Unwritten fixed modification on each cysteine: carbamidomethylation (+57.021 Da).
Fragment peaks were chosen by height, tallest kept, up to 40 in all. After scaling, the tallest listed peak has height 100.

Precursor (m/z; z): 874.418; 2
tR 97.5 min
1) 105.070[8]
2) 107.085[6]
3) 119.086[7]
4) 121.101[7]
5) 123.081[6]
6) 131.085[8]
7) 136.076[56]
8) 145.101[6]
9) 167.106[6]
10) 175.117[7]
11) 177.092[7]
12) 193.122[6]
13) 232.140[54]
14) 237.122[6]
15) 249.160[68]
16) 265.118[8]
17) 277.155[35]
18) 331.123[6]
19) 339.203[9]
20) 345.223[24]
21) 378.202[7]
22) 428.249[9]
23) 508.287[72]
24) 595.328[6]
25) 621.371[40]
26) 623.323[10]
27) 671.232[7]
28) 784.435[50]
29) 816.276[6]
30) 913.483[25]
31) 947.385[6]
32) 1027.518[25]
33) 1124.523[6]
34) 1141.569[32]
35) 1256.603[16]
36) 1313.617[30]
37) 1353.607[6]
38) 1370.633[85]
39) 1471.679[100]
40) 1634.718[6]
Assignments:
* 136.076 = imm Y
* 175.117 = y1
* 232.140 = y2
* 237.122 = internal YT-CO
* 249.160 = a2
* 265.118 = internal YT
* 277.155 = b2
* 331.123 = internal TGGD
* 345.223 = y3
* 378.202 = b3
* 508.287 = y4
* 621.371 = y5
* 784.435 = y6
* 913.483 = y7
* 947.385 = b9-NH3
* 1027.518 = y8
* 1124.523 = y9-NH3
* 1141.569 = y9
* 1256.603 = y10
* 1313.617 = y11
* 1353.607 = y12-NH3
* 1370.633 = y12
* 1471.679 = y13
Possible sequences:
1) IYTGGDNNEYIYIGR: confident, 99%
Mods: none
Bonds covered: 13 of 14
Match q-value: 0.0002
From protein: Accumulation of dyads protein 2 (ADY2, P25613)
Residues: 45-59
Organism: Saccharomyces cerevisiae
Order taken from the database: I1-Y2

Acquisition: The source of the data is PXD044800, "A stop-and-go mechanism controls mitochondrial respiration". The sample analysed here came from Saccharomyces cerevisiae. Sample conditions: material: mitochondria. The peptides come from proteins digested with trypsin. Which instrument? Orbitrap Exploris 480.